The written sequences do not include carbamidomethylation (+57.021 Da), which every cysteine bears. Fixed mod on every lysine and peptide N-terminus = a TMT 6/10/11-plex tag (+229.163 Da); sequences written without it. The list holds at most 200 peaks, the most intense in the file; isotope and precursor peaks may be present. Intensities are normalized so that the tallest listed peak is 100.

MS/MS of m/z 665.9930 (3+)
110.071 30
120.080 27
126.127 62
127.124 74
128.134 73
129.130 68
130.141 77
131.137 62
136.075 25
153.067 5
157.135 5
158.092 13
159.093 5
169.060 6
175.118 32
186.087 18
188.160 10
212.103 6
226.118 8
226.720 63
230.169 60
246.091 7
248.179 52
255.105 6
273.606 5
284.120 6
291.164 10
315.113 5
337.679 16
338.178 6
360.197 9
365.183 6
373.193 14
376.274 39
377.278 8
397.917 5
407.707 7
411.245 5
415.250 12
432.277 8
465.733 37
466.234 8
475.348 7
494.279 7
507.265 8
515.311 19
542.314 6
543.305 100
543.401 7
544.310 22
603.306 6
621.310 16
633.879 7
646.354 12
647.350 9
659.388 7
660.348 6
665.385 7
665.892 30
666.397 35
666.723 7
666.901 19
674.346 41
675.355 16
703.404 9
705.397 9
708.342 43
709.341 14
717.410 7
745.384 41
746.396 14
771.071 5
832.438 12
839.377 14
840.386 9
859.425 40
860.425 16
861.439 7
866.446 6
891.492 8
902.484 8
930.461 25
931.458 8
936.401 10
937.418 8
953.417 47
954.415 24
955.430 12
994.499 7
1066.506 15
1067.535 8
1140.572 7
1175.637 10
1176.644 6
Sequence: ANQMANALNMSNFANR
Est. probability: 99%
Alternatives: none found
Modifications: only the fixed ones
Monoisotopic mass: 1994.9618 Da
Precursor mass error: -2.3 ppm
Share of listed intensity explained: 65%
Bonds covered: 13 of 15
Neutral mass: 1994.957 Da
Residues whose order the peaks leave open: A1-N2, A14-N15
Identified fragments: immonium F 120.080; reporter ion 126.127; reporter ion 127.124; reporter ion 128.134; reporter ion 129.130; reporter ion 130.141; reporter ion 131.137; y1-17 158.092; y1 175.118; internal AN 186.087; tag ion 230.169; internal NM 246.091; y3 360.197; b2 415.250; y4 507.265; a3 515.311; b3 543.305; b3 13C 544.310; y5 621.310; a4 646.354; a4 13C 647.350; b4 674.346; b4 13C 675.355; y6 708.342; y6 13C 709.341; b5 745.384; b5 13C 746.396; y7 839.377; y7 13C 840.386; b6 859.425; b6 13C 860.425; b6 13C2 861.439; b7 930.461; b7 13C 931.458; y8-17 936.401; y8-17 13C 937.418; y8 953.417; y8 13C 954.415; y8 13C2 955.430; y9 1066.506; b9-17 1140.572

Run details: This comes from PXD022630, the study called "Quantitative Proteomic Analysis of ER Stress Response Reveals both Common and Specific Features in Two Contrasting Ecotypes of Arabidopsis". Derived from Arabidopsis thaliana. The sample: material: whole seedlings. Cleaved with trypsin. Mass spectrometer Q Exactive, fragmentation HCD.